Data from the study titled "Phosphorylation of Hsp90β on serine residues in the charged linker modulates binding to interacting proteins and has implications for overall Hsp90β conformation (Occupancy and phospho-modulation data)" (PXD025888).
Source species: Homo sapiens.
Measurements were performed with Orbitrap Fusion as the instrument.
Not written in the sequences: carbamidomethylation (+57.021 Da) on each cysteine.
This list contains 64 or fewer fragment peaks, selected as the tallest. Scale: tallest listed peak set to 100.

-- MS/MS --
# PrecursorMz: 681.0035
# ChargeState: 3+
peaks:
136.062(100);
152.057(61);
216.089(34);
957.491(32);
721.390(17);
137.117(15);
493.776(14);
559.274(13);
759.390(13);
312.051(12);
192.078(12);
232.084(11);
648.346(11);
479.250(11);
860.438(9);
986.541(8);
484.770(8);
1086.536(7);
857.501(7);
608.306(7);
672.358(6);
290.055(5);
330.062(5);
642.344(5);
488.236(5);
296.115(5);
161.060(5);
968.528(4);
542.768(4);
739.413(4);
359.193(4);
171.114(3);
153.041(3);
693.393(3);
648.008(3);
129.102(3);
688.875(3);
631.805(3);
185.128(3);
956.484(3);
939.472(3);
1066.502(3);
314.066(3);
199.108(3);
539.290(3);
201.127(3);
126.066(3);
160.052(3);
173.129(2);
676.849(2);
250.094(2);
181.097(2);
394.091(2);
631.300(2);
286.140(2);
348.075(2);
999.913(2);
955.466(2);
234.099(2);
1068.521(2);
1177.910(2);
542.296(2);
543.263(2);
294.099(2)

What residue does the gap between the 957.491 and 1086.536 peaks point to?
The interval measures 129.045 and matches glutamate (E), residue mass 129.043.

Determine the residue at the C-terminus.
It is arginine (R).

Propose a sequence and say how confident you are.
LSR[Label:13C(6)15N(4)]GDS[Phospho]LK[Label:13C(6)15N(2)]EPTSIAESSR[Label:13C(6)15N(4)] 0.95

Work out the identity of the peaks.
y1: 185.13
y3: 359.19
y4: 488.24
y5: 559.27
y6: 672.36
y7: 759.39
y8: 860.44
y9: 957.49
y9++: 479.25
y10: 1086.54
b2: 201.13
b9++: 542.77
y10-H2O: 1068.52
b6-H3PO4: 608.31
b7-H3PO4: 721.39
b8-H3PO4: 857.50
b9-H3PO4: 986.54
b9-H2O: 1066.50
b9-H3PO4++: 493.78
b10-H3PO4++: 542.30
a2: 173.13
precursor-H3PO4+++: 648.35
internal-PTS: 286.14
b9++ isotope: 543.26

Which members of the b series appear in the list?
b2 and b9.

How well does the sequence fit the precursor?
The calculated m/z is 681.0034, so the error is +0.2 ppm.

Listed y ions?
y1, y3, y4, y5, y6, y7, y8, y9 and y10.

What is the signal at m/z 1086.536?
m/z 1086.536 is assigned as y10, that is, the last 10 residues (EPTSIAESSR), charge 1+.